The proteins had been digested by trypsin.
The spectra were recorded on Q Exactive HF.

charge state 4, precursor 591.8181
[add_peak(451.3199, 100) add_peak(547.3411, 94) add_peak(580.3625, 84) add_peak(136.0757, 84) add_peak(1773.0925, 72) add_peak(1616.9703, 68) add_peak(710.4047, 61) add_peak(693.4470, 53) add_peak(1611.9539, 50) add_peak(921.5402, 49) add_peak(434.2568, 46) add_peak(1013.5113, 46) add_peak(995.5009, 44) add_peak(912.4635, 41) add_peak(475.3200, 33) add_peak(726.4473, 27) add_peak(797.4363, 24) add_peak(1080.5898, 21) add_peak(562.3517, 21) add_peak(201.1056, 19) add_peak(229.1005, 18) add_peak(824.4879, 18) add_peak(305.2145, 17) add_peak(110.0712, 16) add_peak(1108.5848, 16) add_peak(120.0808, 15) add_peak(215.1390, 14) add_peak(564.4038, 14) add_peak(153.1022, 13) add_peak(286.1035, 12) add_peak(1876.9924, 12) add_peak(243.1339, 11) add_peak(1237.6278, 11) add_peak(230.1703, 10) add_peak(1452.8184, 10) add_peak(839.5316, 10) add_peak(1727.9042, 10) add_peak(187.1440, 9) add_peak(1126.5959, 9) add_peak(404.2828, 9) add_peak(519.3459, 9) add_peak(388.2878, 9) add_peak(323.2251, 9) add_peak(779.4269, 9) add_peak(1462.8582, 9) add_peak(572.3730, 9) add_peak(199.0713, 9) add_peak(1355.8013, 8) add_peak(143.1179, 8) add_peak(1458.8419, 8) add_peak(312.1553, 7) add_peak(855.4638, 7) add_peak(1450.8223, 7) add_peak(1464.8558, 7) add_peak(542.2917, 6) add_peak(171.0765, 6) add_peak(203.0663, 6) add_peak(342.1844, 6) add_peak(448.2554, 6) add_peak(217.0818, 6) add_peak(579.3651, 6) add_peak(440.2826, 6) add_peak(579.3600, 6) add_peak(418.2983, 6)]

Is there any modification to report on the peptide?
Yes, the peptide bears a TMTpro tag on the N-terminus and a TMTpro tag on K15.

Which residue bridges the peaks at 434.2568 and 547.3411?
Observed 113.0843, residue mass 113.0841, matched to leucine or isoleucine (L/I).

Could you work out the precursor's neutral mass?
Result 2363.243 Da; calc: (m/z − 1.00728) × 4.

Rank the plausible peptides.
(tmtpro)-EIYSDTLESTPMLEK(tmtpro)
Estimated probability: 0.99

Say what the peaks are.
136.0757 is Imm-Y | 187.1440 is TL-CO internal | 199.0713 is DT-H2O internal | 201.1056 is PM-CO internal | 203.0663 is SD internal | 215.1390 is TL internal | 217.0818 is DT internal | 229.1005 is PM internal | 243.1339 is LE internal | 305.2145 is tag ion | 342.1844 is PML internal | 434.2568 is b1+ | 451.3199 is y1+ | 519.3459 is a2+ | 547.3411 is b2+ | 562.3517 is y2-H2O+ | 580.3625 is y2+ | 693.4470 is y3+ | 710.4047 is b3+ | 779.4269 is b4-H2O+ | 797.4363 is b4+ | 824.4879 is y4+ | 912.4635 is b5+ | 921.5402 is y5+ | 995.5009 is b6-H2O+ | 1013.5113 is b6+ | 1108.5848 is b7-H2O+ | 1126.5959 is b7+ | 1237.6278 is b8-H2O+

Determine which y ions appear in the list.
y1, y2, y3, y4 and y5.

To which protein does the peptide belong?
Inositol polyphosphate-5-phosphatase A (Inpp5a, D3ZZX1), residues 134 to 148.

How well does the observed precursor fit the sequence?
The computed m/z is 591.8180; the error is therefore +0.2 ppm.